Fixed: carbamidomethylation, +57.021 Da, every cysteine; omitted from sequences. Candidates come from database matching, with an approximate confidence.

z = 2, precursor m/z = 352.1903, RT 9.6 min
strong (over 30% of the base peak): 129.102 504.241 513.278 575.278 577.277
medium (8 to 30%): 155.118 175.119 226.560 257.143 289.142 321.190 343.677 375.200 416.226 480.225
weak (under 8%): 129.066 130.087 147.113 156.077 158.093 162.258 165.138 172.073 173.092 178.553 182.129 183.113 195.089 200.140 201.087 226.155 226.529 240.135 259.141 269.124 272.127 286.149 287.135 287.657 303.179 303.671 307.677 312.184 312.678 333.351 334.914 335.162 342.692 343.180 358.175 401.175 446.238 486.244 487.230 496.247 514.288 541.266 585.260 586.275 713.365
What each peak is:
* 147.11 = y1
* 504.24 = y5
* 575.28 = y6
* 200.14 = b2
* 129.10 = y1-H2O
* 130.09 = y1-NH3
* 182.13 = b2-H2O
* 183.11 = b2-NH3
* 343.18 = precursor-H2O(2+)
* 343.68 = precursor-NH3(2+)
Candidates:
  KADGGQK (0.75)
  something unlisted (0.25)
Precursor neutral mass: 702.366 Da

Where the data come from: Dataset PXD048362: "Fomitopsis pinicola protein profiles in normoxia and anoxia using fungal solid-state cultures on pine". Taxon: Fomitopsis pinicola. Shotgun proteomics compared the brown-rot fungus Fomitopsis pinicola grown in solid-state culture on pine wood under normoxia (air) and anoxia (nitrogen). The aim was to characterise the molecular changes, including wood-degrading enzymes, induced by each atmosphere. The proteins underwent trypsin digestion. Acquisition was done on Orbitrap Exploris 480.